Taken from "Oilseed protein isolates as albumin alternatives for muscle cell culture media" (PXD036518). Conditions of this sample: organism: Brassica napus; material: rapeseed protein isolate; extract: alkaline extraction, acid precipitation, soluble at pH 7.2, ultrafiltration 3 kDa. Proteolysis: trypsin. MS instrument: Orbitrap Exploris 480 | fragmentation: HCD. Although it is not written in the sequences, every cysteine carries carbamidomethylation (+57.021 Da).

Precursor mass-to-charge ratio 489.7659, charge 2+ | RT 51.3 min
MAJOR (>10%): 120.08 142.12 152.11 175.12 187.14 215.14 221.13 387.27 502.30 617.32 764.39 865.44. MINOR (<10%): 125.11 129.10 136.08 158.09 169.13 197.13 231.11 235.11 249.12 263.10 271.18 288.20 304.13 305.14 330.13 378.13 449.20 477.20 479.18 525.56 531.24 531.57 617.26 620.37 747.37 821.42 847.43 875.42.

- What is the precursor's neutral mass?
  Neutral mass: 977.517 Da; formula: (m/z − 1.00728) × 2.

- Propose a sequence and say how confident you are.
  {"LTFDDVIR": "99%"}

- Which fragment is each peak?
  120.08,F immonium
158.09,y1-17
175.12,y1
187.14,a2
197.13,b2-18
215.14,b2
221.13,internal-TF-28
231.11,internal-TF-18
235.11,internal-FD-28
249.12,internal-TF
263.10,internal-FD
271.18,y2-17
288.20,y2
330.13,internal-DDV
378.13,internal-FDD
387.27,y3
477.20,internal-FDDV
479.18,internal-TFDD
502.30,y4
617.32,y5
747.37,y6-17
764.39,y6
847.43,y7-18
865.44,y7